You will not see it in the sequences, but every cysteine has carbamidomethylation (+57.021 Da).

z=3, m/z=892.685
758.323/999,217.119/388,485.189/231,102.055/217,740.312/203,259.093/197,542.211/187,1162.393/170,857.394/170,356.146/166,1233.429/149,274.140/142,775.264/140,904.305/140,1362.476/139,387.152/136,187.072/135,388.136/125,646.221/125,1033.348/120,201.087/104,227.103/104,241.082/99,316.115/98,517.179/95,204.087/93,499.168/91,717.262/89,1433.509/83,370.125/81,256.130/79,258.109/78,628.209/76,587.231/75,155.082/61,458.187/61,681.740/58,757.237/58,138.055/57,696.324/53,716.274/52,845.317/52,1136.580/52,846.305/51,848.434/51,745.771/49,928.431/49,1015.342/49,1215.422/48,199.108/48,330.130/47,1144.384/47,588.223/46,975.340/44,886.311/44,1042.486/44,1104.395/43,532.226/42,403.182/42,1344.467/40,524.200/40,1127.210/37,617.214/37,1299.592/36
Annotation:
ion	m/z
y2	217.119
y3	274.140
y4	403.182
y5	532.226
y7	758.323
y8	857.394
y9	928.431
b2	259.093
b3	388.136
b4	517.179
b5	646.221
b6	775.264
b7	904.305
b8	1033.348
b9	1162.393
b10	1233.429
b11	1362.476
b12	1433.509
y2-H2O	199.108
y3-H2O	256.130
y7-H2O	740.312
b2-H2O	241.082
b3-H2O	370.125
b4-H2O	499.168
b5-H2O	628.209
b8-H2O	1015.342
b9-H2O	1144.384
b10-H2O	1215.422
b11-H2O	1344.467
a1	102.055
int GP	155.082
int GE	187.072
int EA	201.087
int PE	227.103
int EAG	258.109
int GEE	316.115
int EEA	330.130
int PEE	356.146
int EAGE	387.152
int PEEE	485.189
int PEEEG	542.211
Candidates: {"EEEEEEEEEAEAGEEAVPEEEGPT": 0.99}
Modified residues: none; Molecular formula: C107H158N24O56; Calculated monoisotopic mass: 2675.0253 Da; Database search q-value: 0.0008; Protein match: Chromogranin-A (CHGA, P10645); Residues: 228-251; Organism: Homo sapiens; Observed mass: 2675.033 Da; Order not fixed by the main ion series: G13-E15, P18-E19, P23-T24

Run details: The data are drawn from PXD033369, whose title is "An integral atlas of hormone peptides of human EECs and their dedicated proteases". The sample was taken from Homo sapiens. Recorded for this sample: genotype: wild type. Enzyme field: none; sample not digested. Data were collected on Orbitrap Exploris 480.